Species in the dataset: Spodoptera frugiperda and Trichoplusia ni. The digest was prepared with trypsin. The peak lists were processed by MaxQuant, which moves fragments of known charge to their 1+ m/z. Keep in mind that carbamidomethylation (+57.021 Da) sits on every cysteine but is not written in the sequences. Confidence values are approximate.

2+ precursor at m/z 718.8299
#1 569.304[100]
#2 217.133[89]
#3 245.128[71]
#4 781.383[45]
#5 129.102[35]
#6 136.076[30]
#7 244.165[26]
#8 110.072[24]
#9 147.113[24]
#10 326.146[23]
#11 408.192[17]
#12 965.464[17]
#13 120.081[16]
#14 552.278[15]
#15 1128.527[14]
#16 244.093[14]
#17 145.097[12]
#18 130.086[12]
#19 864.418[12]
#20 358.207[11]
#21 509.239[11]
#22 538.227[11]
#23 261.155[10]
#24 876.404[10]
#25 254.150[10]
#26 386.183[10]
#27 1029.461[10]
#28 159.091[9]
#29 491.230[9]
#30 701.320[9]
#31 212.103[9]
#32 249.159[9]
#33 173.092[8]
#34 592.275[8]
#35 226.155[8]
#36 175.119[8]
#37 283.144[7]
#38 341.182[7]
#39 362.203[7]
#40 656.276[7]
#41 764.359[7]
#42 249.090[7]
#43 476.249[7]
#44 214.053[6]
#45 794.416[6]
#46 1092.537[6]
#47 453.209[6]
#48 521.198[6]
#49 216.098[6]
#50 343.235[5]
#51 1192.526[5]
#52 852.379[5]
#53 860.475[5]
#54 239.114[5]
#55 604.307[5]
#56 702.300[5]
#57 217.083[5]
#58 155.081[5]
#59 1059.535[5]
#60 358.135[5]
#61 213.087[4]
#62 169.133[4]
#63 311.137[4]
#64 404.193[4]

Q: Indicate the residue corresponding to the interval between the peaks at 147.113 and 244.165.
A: Gap: 97.052 | Match: proline (P) | Residue mass: 97.053

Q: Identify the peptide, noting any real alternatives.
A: PFYTM(+15.99)PDPNNPK, confident, 99%

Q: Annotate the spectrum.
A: y1 at 147.113 | y2 at 244.165 | y3 at 358.207 | y5 at 569.304 | y7 at 781.383 | y9 at 1029.461 | y10 at 1192.526 | b2 at 245.128 | b3 at 408.192 | b4 at 509.239 | b5 at 656.276 | y1-H2O at 129.102 | y1-NH3 at 130.086 | y2-H2O at 226.155 | y3-NH3 at 341.182 | y5-NH3 at 552.278 | y7-NH3 at 764.359 | y8-CH4SO at 864.418 | y9-CH4SO at 965.464 | y10-CH4SO at 1128.527 | b4-H2O at 491.230 | b5-CH4SO at 592.275 | a2 at 217.133 | int(PN) at 212.103 | int(PD) at 213.087 | int(TM(+15.99)) at 249.090 | int(FY-CO) at 283.144 | int(FY) at 311.137 | int(PNN) at 326.146 | int(PDPNN) at 538.227 | Imm-F at 120.081 | Imm-Y at 136.076

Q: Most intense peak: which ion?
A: m/z 569.304: y5, the last 5 residues (PNNPK), charge 1+.

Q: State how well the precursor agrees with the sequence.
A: The computed m/z is 718.8294; the error is therefore +0.7 ppm.